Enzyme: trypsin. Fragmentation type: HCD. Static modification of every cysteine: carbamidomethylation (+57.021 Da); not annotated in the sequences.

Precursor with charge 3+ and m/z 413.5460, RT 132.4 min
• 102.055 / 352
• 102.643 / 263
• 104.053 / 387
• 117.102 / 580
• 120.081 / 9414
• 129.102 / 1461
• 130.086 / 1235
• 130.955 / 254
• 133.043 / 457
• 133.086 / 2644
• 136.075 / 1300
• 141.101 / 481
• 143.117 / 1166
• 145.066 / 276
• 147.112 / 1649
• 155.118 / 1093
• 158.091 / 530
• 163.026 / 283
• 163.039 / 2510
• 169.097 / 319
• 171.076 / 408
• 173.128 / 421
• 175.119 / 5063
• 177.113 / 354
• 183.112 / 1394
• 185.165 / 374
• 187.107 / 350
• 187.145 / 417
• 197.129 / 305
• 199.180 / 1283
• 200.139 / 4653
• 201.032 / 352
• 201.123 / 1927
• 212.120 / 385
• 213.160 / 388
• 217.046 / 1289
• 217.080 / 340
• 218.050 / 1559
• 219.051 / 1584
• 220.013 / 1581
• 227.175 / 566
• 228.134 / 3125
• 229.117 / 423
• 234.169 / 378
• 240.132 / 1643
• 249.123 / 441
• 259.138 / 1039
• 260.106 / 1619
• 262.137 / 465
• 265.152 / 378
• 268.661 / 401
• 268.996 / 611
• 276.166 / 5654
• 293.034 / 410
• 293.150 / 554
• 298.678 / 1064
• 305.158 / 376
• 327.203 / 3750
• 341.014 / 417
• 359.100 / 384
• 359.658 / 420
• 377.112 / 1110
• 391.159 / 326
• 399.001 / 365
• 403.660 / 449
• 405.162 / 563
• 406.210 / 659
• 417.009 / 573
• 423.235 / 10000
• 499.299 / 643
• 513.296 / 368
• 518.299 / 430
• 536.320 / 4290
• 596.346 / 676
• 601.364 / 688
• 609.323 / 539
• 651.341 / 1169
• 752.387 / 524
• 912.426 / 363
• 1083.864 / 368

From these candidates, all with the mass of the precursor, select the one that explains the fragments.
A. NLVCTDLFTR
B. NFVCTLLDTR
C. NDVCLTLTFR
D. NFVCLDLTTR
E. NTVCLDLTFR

The answer is A, NLVCTDLFTR.

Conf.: 99%
Matched peaks: y3 = 423.24; imm(F) = 120.08; y2 = 276.17; y1 = 175.12; a2 = 200.14; y4 = 536.32; b3 = 327.20; b2 = 228.13; internal DL-CO = 201.12; internal VC = 260.11; y5 = 651.34; internal CTD = 377.11; y2-NH3 = 259.14; y3-NH3 = 406.21; y1-NH3 = 158.09; y6 = 752.39; imm(C(cam)) = 133.04; internal FT = 249.12; y4-H2O = 518.30; internal DL = 229.12; y4++ = 268.66; internal LV = 213.16; y3++ = 212.12; internal CTD-H2O = 359.10; internal LV-CO = 185.17; y7 = 912.43; internal TD = 217.08